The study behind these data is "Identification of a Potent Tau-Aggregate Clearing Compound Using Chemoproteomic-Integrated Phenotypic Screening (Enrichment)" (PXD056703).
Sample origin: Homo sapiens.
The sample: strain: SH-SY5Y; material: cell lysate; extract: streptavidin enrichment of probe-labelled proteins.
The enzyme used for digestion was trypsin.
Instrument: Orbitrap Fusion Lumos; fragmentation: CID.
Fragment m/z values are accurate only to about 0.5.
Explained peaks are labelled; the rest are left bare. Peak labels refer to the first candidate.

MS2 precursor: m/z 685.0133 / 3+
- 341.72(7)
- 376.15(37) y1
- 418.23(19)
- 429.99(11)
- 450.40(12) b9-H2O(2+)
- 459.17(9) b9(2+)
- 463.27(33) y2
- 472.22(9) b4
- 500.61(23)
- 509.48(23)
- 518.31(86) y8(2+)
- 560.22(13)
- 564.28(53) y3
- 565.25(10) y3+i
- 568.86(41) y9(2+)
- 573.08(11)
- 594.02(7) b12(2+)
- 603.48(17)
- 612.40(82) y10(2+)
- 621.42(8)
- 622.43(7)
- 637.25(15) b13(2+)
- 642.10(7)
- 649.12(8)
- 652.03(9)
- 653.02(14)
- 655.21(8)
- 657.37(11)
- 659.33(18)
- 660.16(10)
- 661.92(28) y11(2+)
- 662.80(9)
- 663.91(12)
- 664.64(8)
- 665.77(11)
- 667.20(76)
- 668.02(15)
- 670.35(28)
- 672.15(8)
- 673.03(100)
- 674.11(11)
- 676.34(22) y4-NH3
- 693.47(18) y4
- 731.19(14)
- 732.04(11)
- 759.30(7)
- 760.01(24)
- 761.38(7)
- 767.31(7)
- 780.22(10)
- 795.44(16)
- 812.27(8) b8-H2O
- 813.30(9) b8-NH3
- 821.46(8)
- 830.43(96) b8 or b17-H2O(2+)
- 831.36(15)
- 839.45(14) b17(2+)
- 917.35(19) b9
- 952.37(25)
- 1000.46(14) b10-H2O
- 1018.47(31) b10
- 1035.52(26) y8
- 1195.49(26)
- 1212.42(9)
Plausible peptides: {"QNQTTSAVSTPASSETSK[TMT6plex]": "99%"}
Elemental formula: C80[13C]4H142N23[15N]O35 | Precursor mass error: +0.3 ppm | Protein match: E3 SUMO-protein ligase RanBP2 (RANBP2, P49792) | Measured neutral mass: 2052.018 Da